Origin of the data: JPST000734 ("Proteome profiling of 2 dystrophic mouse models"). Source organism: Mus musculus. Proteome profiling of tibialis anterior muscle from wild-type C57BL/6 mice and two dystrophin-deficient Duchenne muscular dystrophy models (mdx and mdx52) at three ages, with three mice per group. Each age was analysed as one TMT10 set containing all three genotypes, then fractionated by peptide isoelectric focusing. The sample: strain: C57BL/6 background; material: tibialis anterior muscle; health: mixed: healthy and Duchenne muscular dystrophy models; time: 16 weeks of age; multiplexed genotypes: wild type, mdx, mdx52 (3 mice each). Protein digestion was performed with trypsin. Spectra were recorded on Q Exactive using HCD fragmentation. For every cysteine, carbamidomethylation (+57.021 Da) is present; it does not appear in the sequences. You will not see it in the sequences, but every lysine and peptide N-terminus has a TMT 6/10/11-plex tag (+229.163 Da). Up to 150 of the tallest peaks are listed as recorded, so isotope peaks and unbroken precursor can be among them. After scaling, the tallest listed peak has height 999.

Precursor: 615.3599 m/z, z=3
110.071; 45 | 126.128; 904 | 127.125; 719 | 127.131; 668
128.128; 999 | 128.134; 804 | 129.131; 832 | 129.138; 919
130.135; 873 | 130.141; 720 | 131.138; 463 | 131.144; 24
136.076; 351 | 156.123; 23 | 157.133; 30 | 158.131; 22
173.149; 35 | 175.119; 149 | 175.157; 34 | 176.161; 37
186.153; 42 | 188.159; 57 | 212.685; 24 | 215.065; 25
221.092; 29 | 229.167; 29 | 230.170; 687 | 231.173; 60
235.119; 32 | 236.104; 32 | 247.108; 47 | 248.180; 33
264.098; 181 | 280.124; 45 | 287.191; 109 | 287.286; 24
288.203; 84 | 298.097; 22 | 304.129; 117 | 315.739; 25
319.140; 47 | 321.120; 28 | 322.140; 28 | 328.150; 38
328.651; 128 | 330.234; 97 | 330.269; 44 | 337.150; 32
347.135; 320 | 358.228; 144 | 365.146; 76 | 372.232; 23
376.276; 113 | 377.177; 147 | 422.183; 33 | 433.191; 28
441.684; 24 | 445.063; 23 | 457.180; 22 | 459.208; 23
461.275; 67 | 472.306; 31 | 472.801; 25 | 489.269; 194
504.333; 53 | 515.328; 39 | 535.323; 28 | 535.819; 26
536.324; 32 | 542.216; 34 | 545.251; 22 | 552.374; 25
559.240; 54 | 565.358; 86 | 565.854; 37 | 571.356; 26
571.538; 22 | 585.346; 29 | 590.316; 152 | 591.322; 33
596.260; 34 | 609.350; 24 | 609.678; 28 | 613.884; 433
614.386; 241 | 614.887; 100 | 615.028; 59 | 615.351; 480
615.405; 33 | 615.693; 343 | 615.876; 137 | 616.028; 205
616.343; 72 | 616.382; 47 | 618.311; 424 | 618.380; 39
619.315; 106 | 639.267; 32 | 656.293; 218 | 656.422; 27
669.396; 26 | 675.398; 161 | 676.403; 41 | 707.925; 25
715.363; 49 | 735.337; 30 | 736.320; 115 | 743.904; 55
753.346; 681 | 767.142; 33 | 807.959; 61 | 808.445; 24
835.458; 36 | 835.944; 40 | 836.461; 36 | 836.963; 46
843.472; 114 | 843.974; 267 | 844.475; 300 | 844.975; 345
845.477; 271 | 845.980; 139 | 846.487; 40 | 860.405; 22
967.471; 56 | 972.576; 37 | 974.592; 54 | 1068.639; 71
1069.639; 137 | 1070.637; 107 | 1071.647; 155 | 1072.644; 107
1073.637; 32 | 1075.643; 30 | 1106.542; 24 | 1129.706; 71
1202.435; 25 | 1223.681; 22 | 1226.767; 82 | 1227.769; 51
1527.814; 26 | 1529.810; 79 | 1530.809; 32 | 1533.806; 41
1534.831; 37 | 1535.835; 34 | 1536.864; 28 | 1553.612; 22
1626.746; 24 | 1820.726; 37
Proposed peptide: GAMEPPKGNQK [0.99]
Precursor error: -0.8 ppm
Explained intensity: 59%
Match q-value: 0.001
From protein: Myomesin-1 (Myom1, Q62234)
Protein's organism: Mus musculus
Order taken from the database: P6-K7
Peak identities: 376.28 is y1; 504.33 is y2; 618.38 is y3; 675.40 is y4; 1129.71 is y6; 565.36 is y6^2; 1226.77 is y7; 287.19 is b1; 358.23 is b2; 489.27 is b3; 618.31 is b4; 715.36 is b5; 585.35 is b7^2; 669.40 is y8-H2O^2; 330.23 is a2; 461.28 is a3; 590.32 is a4; 615.35 is precursor^3; 552.37 is int(PPK); 230.17 is tag ion; 126.13 is reporter; 127.13 is reporter; 127.13 is reporter; 128.13 is reporter; 128.13 is reporter; 129.13 is reporter; 129.14 is reporter; 130.14 is reporter; 130.14 is reporter; 131.14 is reporter; 131.14 is reporter; 231.17 is tag ion M+1; 565.85 is y6^2 M+1; 591.32 is a4 M+1; 615.69 is precursor^3 M+1; 616.03 is precursor^3 M+2; 619.32 is b4 M+1; 676.40 is y4 M+1; 1227.77 is y7 M+1